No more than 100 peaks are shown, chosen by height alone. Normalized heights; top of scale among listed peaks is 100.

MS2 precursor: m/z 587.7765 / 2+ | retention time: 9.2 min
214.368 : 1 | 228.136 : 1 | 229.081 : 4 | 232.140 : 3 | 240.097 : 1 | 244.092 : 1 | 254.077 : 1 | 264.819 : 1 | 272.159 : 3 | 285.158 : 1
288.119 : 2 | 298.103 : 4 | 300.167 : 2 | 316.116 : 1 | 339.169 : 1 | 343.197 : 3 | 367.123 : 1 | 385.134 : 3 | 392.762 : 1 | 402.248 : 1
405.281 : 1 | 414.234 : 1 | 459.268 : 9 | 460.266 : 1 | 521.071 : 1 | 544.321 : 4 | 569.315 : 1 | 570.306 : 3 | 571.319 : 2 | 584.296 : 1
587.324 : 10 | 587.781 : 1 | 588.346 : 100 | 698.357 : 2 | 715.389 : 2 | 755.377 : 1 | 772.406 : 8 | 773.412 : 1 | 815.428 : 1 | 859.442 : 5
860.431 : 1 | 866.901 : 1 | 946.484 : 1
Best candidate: [+42.0106]-ADSSGQQGK[+42.0106]GR (confidence 99%)
Chemical formula: C45H75N17O20 | Calculated mass: 1173.5374 Da | Mass error: +0.9 ppm | Bond coverage: 7 of 10 | Protein's organism: Homo sapiens | Neutral mass: 1173.538 Da | Residues the ladder does not order: A1-D2, G10-R11
Interpreted peaks: 232.140 y2 +GR, 402.248 y3 +K[+42.0106], 459.268 y4 +G, 715.389 y6 +QQ, 772.406 y7 +G, 859.442 y8 +S, 946.484 y9 +S, 229.081 b2 +[+42.0106]-AD, 316.116 b3 +S, 570.306 y5-NH3, 698.357 y6-NH3, 755.377 y7-NH3, 298.103 b3-H2O, 385.134 b4-H2O, 288.119 a3, 587.781 p++, 228.136 internal GK[+42.0106], 285.158 internal GK[+42.0106]G, 773.412 y7 isotope

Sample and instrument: The sample derives from Homo sapiens. Experimental condition: strain: HepG2; material: cells; health: hepatoblastoma; genotype: wild type; extract: lysine acetylation peptide enrichment (pan anti-Kac). Peptides were generated by digestion with trypsin. Which instrument and fragmentation? Q Exactive HF and HCD.